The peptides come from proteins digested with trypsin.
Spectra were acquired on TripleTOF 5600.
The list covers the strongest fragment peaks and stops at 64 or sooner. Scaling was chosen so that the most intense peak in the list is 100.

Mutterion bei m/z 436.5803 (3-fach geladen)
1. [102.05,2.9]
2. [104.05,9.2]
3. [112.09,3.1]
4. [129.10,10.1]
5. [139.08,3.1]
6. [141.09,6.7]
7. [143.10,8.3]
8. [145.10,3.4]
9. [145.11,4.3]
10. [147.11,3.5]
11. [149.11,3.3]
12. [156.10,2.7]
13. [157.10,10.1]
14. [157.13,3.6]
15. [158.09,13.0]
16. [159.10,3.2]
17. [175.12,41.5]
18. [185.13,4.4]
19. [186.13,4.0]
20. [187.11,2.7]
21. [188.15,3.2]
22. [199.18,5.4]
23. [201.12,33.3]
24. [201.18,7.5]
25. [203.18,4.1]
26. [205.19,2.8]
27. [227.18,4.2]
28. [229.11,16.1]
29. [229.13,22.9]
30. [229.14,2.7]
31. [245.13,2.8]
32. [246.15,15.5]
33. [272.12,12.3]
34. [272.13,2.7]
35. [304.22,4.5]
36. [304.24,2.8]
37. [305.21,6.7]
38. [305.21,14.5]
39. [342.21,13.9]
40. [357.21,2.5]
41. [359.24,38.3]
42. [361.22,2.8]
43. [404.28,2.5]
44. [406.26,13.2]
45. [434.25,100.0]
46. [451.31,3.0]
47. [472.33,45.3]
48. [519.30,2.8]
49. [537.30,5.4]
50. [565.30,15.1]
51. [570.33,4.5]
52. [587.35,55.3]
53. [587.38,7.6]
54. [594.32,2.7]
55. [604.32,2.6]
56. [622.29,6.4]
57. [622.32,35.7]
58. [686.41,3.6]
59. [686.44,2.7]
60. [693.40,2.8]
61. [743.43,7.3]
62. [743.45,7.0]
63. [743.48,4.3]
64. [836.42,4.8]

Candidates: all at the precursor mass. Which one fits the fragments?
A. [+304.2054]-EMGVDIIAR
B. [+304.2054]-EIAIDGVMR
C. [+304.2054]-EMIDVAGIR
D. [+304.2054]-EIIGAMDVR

Pick A, [+304.2054]-EMGVDIIAR.

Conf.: secure, 99%
Assignments: 434.25 = b1 | 587.35 = y5 | 472.33 = y4 | 175.12 = y1 | 359.24 = y3 | 622.32 = b3 | 229.13 = y2-NH3 | 246.15 = y2 | 565.30 = b2 | 342.21 = y3-NH3 | 406.26 = a1 | 158.09 = y1-NH3 | 272.12 = GVD internal | 129.10 = GV-CO internal | 157.10 = GV internal | 104.05 = immonium M | 743.45 = y7 | 537.30 = a2 | 199.18 = II-CO internal | 836.42 = b5 | 570.33 = y5-NH3 | 227.18 = II internal | 686.41 = y6 | 112.09 = immonium R-NH3 | 102.05 = immonium E | 594.32 = a3 | 604.32 = b3-H2O